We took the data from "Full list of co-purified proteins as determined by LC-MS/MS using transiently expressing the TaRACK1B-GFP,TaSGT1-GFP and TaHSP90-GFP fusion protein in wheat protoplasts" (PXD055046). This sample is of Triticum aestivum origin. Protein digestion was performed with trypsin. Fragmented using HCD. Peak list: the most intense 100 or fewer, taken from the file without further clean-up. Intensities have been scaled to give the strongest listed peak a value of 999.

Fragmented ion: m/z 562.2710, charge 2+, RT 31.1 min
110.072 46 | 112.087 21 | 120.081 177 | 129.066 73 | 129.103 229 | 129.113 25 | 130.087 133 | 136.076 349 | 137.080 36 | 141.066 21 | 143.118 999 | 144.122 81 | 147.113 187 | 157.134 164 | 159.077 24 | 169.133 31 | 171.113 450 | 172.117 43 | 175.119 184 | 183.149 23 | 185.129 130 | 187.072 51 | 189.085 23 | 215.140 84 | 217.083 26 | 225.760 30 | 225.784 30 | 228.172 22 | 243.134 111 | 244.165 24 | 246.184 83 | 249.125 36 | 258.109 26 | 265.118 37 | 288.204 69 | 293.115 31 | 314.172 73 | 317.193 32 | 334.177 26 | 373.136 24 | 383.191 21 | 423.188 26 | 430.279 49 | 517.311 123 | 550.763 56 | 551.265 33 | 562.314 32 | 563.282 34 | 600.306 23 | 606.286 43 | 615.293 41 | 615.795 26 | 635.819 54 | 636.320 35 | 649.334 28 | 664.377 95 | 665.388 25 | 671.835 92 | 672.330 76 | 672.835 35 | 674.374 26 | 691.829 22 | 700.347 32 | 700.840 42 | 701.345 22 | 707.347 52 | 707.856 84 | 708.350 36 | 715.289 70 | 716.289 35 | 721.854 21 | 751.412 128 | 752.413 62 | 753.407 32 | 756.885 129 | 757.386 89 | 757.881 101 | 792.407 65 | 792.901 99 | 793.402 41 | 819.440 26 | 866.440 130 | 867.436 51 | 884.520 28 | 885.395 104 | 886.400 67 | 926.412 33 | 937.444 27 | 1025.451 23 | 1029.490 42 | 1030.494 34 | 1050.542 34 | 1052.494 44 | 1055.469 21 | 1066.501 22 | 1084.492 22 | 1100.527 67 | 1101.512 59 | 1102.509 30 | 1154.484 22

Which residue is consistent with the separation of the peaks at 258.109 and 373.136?
Here the gap is 115.027, a match for aspartate (D) with its residue mass of 115.027.

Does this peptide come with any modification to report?
None to report.

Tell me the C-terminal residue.
Arginine (R)

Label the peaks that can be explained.
112.087 is imm R-NH3 | 120.081 is imm F | 129.066 is b2 | 129.113 is imm R | 175.119 is y1 | 258.109 is b3 | 317.193 is y3 | 373.136 is b4 | 430.279 is y4 | 517.311 is y5 | 664.377 is y6 | 751.412 is y7 | 752.413 is y7 isotope | 866.440 is y8 | 867.436 is y8 isotope | 1052.494 is y10

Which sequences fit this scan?
AGEDSFSLAAR, probability 99%